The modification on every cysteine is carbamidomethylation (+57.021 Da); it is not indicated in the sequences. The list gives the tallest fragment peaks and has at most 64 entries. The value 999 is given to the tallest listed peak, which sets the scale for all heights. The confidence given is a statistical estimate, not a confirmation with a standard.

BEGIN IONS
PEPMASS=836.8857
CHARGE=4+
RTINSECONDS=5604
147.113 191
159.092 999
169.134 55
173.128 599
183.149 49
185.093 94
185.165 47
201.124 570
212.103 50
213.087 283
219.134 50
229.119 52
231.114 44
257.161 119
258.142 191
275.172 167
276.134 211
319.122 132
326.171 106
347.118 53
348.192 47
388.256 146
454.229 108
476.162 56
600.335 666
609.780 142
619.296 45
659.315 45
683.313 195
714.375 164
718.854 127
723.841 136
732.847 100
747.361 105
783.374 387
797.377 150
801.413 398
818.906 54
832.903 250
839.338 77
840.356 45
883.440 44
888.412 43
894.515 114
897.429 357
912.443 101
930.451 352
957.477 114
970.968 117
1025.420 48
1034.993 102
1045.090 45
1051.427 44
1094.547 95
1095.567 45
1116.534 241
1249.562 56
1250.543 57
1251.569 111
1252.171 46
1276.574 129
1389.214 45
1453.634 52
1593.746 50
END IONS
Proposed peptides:
1. TVFPDHFIHLGGDEVEFQCWESNPDIQK [almost certain]
Precursor mass error: -3.2 ppm; Share of listed intensity explained: 79%; Cleavages seen: 18 of 27; Protein match: Beta-hexosaminidase (HEXB, F6VE62); Position in protein: 323-350; Peptide ends: one end was not made by the enzyme
Peak assignments: imm W at 159.092 | y5 at 600.335 | a2 at 173.128 | b2 at 201.124 | y7 at 801.413 | b14^2+ at 783.374 | b16^2+ at 897.429 | y8 at 930.451 | int. PD at 213.087 | b15^2+ at 832.903 | y9 at 1116.534 | int. FQ at 276.134 | y2-NH3 at 258.142 | y1 at 147.113 | y2 at 275.172 | y6 at 714.375 | y3 at 388.256 | int. CW-CO at 319.122 | y10 at 1276.574 | b13^2+ at 718.854 | y2-H2O at 257.161 | b17^2+ at 970.968 | b8 at 957.477 | int. PDIQ at 454.229 | int. PDI at 326.171 | int. PDHFIH at 747.361 | b18^2+ at 1034.993 | y8-H2O at 912.443 | b9 at 1094.547 | int. PD-CO at 185.093 | int. CWE at 476.162 | int. CW at 347.118 | int. EV at 229.119 | int. NP at 212.103 | b3 at 348.192

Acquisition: The sample was prepared from Equus caballus. Proteins were digested with trypsin. Fragmented using HCD.